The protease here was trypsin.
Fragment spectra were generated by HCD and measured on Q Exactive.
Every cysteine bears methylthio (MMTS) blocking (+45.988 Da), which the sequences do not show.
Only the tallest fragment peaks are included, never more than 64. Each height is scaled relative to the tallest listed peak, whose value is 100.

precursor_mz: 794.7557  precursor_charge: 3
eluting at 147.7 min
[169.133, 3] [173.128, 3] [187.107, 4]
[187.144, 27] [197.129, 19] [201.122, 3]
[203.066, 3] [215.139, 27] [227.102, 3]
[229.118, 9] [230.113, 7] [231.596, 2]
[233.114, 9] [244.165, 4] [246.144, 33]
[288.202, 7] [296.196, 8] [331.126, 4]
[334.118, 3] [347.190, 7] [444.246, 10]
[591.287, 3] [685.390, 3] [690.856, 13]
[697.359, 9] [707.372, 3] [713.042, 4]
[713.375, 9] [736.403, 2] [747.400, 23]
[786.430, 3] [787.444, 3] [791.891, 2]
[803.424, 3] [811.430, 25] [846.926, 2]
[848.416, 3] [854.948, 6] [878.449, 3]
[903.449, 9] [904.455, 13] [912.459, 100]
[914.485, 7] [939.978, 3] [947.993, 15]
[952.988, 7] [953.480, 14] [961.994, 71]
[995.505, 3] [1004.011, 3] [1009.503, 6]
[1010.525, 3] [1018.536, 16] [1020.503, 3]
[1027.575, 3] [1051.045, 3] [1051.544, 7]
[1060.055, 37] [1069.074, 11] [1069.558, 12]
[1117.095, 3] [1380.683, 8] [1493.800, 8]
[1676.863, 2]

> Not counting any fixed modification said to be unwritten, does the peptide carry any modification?
No modifications to list.

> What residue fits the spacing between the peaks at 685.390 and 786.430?
A residue mass of 101.048, that of threonine (T), matches the observed gap of 101.040.

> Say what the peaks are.
y2 246.144 | y3 347.190 | b4 444.246 | b6 685.390 | b7 786.430 | b8 914.485 | b9 1027.575 | b12(2+) 690.856 | b13 1493.800 | b13(2+) 747.400 | b14(2+) 811.430 | b15(2+) 854.948 | b16(2+) 912.459 | b17(2+) 961.994 | b18(2+) 1018.536 | b19(2+) 1069.074 | y2-NH3 229.118 | y16-H2O(2+) 904.455 | b16-H2O(2+) 903.449 | b17-H2O(2+) 952.988 | b17-NH3(2+) 953.480 | b19-H2O(2+) 1060.055 | b20-NH3(2+) 1117.095 | int. LS-CO 173.128 | int. LT-CO 187.144 | int. LT-H2O 197.129 | int. LS 201.122 | int. SD 203.066 | int. LT 215.139 | int. QT 230.113 | int. QSD 331.126

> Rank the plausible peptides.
{"KLSDLQTQLSHEIQSDVLTIN": 0.99}